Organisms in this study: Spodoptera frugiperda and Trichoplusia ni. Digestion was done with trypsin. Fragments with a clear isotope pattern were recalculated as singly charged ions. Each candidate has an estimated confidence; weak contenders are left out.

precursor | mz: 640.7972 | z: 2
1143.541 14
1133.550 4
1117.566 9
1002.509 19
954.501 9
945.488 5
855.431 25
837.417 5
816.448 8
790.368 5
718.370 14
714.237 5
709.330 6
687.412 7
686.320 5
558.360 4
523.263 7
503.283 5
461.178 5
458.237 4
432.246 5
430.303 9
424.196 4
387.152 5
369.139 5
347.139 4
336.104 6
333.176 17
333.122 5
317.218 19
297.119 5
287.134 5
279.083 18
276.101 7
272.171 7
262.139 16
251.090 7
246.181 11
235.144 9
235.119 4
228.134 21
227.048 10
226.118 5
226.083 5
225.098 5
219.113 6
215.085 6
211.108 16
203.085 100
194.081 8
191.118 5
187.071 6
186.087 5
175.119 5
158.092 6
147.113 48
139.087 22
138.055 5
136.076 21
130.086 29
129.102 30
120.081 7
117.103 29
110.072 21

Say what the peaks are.
129.102,y1-H2O
130.086,y1-NH3
147.113,y1
215.085,b2-CH4SO
246.181,y2
251.090,a2
279.083,b2
317.218,y3
336.104,b3
369.139,internal-EEQ-H2O
387.152,internal-EEQ
430.303,y4
558.360,y5
816.448,y7
945.488,y8
1002.509,y9
1133.550,y10

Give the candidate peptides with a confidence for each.
M[+15.9949]MGEEEQIAVK
Est. probability: 90%
Other possibilities: MM[+15.9949]GEEEQIAVK (10%)
Positional isomers that this scan does not fully resolve.